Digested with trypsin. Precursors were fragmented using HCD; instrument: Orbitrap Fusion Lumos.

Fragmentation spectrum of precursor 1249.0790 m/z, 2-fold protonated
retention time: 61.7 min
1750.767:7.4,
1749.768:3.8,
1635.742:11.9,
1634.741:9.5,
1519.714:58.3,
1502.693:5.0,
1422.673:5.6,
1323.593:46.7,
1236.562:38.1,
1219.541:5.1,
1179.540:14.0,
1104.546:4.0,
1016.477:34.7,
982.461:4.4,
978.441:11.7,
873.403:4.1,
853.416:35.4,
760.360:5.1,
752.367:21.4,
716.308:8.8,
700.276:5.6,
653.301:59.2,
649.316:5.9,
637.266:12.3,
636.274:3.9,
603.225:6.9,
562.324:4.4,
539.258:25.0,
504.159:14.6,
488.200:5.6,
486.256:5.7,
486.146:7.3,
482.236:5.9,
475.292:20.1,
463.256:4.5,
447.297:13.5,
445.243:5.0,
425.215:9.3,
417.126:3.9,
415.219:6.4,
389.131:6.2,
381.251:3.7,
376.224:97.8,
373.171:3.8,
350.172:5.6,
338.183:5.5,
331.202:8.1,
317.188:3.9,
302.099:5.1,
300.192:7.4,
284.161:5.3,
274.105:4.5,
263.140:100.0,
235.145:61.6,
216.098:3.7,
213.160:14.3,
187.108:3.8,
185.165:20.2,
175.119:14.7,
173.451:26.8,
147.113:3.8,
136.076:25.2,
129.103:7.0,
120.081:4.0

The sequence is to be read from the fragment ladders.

For precursor m/z 1249.0790 and charge 2+: neutral mass 2496.143 Da.

y ions, from the C-terminus, starting at water plus a proton (19.018):
y1 175.119: +156.101 = R
y2 338.183: +163.064 = Y
y3 425.215: +87.032 = S
y4 482.236: +57.021 = G
y5 539.258: +57.022 = G
y6 653.301: +114.043 = N
y7 752.367: +99.066 = V
y8 853.416: +101.049 = T
y9 1016.477: +163.061 = Y
y10 1179.540: +163.063 = Y
y11 1236.562: +57.022 = G
y12 1323.593: +87.031 = S
y13 1422.673: +99.080 = V
y14 1519.714: +97.041 = P
y15 1634.741: +115.027 = D
y16 1749.768: +115.027 = D
Mass difference, last y ion to MH+: 747.38 = a gap, left open

From the N-terminus, the b series, with one proton (1.007) as its origin:
b2 263.140: +262.133 = a gap (could be V + Y, in either order)
b3 376.224: +113.084 = L/I
b4 475.292: +99.068 = V
b5 562.324: +87.032 = S
b? 978.441: +416.117 = a gap, left open

Across the two ladders, b 562.324 to the complement of y 1749.768: 186.07 = a gap (could be W, or A + D, or E + G, in either order)

That gives {262.133}LVS{186.07}DDPVSGYYTVNGGSYR; these steps do not settle the rest. Read L as L or I.

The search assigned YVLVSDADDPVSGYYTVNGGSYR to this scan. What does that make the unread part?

YV weighs 262.132, for the gap of 262.133.
DA weighs 186.064, for the gap of 186.07.
The whole peptide comes to 2496.144 Da, against 2496.143 measured.

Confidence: confident
Ions assigned: 136.076 imm Y | 175.119 y1 | 185.165 int. VL-CO | 187.108 int. VS | 213.160 int. VL | 235.145 a2 | 263.140 b2 | 274.105 int. SDA | 284.161 int. PVS | 300.192 int. LVS | 302.099 int. DAD | 338.183 y2 | 373.171 int. VSDA | 376.224 b3 | 389.131 int. SDAD | 415.219 int. LVSD | 417.126 int. DADD | 425.215 y3 | 447.297 a4 | 475.292 b4 | 482.236 y4 | 539.258 y5 | 562.324 b5 | 636.274 y6-NH3 | 653.301 y6 | 752.367 y7 | 760.360 y14^2 | 853.416 y8 | 978.441 b9 | 1016.477 y9 | 1179.540 y10 | 1219.541 y11-NH3 | 1236.562 y11 | 1323.593 y12 | 1422.673 y13 | 1502.693 y14-NH3 | 1519.714 y14 | 1634.741 y15 | 1635.742 y15 M+1 | 1749.768 y16 | 1750.767 y16 M+1